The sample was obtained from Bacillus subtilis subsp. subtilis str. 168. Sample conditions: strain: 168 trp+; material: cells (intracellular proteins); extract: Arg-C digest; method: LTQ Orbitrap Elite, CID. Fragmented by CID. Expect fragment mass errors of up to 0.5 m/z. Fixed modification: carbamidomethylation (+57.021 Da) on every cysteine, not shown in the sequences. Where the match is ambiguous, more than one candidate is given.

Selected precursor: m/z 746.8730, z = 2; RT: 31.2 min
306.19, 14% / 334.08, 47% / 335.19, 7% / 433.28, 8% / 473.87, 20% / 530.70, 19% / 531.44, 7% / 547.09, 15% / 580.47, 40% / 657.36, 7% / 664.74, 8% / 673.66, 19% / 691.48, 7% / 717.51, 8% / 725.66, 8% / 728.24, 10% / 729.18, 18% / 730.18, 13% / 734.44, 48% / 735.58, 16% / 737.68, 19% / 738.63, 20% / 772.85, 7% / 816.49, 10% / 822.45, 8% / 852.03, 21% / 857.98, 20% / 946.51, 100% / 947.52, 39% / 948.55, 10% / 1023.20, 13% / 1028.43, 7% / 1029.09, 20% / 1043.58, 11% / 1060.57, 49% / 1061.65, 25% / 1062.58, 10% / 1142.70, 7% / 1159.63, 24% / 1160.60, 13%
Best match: FWVNPDCGLKTR, fairly high
Modified residues: only the fixed ones
Chemical formula: C67H101N19O18S
Calculated mass: 1491.7293 Da
Intensity explained: 66%
Cleavages seen: 5 of 11
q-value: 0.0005
Measured neutral mass: 1491.731 Da
Order not fixed by the main ion series: P5-D6, C7-R12
Interpreted peaks: [(734.44, "y(6)"), (946.51, "y(8) +PD"), (473.87, "y(8)^2"), (1060.57, "y(9) +N"), (530.70, "y(9)^2"), (1159.63, "y(10) +V"), (580.47, "y(10)^2"), (673.66, "y(11)^2 +W"), (334.08, "b(2) +FW"), (433.28, "b(3) +V"), (717.51, "y(6)-NH3"), (1043.58, "y(9)-NH3"), (1142.70, "y(10)-NH3"), (306.19, "a(2)"), (735.58, "y(6) M+1"), (947.52, "y(8) M+1"), (1061.65, "y(9) M+1"), (1160.60, "y(10) M+1")]